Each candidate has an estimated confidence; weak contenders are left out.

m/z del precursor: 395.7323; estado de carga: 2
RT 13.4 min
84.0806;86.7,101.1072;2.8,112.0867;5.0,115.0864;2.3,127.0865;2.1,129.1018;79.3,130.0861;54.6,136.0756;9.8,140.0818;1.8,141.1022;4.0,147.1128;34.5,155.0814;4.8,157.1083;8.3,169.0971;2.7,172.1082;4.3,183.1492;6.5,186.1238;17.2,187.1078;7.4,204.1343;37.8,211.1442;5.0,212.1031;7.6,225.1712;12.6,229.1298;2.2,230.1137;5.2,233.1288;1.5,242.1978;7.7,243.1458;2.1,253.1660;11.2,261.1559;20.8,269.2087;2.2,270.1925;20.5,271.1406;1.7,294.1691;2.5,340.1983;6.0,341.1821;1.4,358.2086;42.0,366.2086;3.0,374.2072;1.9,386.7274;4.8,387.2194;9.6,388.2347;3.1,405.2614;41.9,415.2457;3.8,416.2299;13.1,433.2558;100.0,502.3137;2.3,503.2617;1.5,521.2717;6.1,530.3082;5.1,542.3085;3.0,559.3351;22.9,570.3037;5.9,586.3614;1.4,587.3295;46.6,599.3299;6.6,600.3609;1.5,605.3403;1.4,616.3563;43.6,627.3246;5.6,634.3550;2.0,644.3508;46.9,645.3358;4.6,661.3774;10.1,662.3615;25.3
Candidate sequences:
- RLYPGGK	0.99
Elemental formula: C36H59N11O9 | Mass error: +0.4 ppm | Share of listed intensity explained: 87% | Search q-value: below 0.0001 | Observed mass: 789.450 Da | Order not shown by the fragments: none
Fragment matches:
84.0806;86.7 <imm K-17>,101.1072;2.8 <imm K>,112.0867;5.0 <imm R-17>,115.0864;2.3 <unassigned>,127.0865;2.1 <PG-28 internal>,129.1018;79.3 <y(1)-18>,130.0861;54.6 <y(1)-17>,136.0756;9.8 <imm Y>,140.0818;1.8 <unassigned>,141.1022;4.0 <unassigned>,147.1128;34.5 <y(1)>,155.0814;4.8 <PG internal>,157.1083;8.3 <unassigned>,169.0971;2.7 <unassigned>,172.1082;4.3 <unassigned>,183.1492;6.5 <unassigned>,186.1238;17.2 <y(2)-18>,187.1078;7.4 <y(2)-17>,204.1343;37.8 <y(2)>,211.1442;5.0 <unassigned>,212.1031;7.6 <PGG internal>,225.1712;12.6 <unassigned>,229.1298;2.2 <unassigned>,230.1137;5.2 <unassigned>,233.1288;1.5 <unassigned>,242.1978;7.7 <a(2)>,243.1458;2.1 <y(3)-18>,253.1660;11.2 <b(2)-17>,261.1559;20.8 <y(3)>,269.2087;2.2 <unassigned>,270.1925;20.5 <b(2)>,271.1406;1.7 <unassigned>,294.1691;2.5 <b(5)^2+>,340.1983;6.0 <y(4)-18>,341.1821;1.4 <y(4)-17>,358.2086;42.0 <y(4)>,366.2086;3.0 <unassigned>,374.2072;1.9 <LYP internal>,386.7274;4.8 <precursor-18^2+>,387.2194;9.6 <precursor-17^2+>,388.2347;3.1 <unassigned>,405.2614;41.9 <a(3)>,415.2457;3.8 <b(3)-18>,416.2299;13.1 <b(3)-17>,433.2558;100.0 <b(3)>,502.3137;2.3 <a(4)>,503.2617;1.5 <unassigned>,521.2717;6.1 <y(5)>,530.3082;5.1 <b(4)>,542.3085;3.0 <unassigned>,559.3351;22.9 <a(5)>,570.3037;5.9 <b(5)-17>,586.3614;1.4 <unassigned>,587.3295;46.6 <b(5)>,599.3299;6.6 <unassigned>,600.3609;1.5 <unassigned>,605.3403;1.4 <unassigned>,616.3563;43.6 <a(6)>,627.3246;5.6 <b(6)-17>,634.3550;2.0 <y(6)>,644.3508;46.9 <b(6)>,645.3358;4.6 <unassigned>,661.3774;10.1 <unassigned>,662.3615;25.3 <unassigned>

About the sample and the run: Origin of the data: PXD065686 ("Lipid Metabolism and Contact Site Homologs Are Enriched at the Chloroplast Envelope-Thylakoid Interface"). Taxonomy: Lathyrus oleraceus. Recorded for this sample: material: chloroplast membrane fraction; extract: sucrose gradient membrane fraction, in-gel tryptic digest. Protein cleavage by trypsin. Source instrument: Orbitrap Eclipse.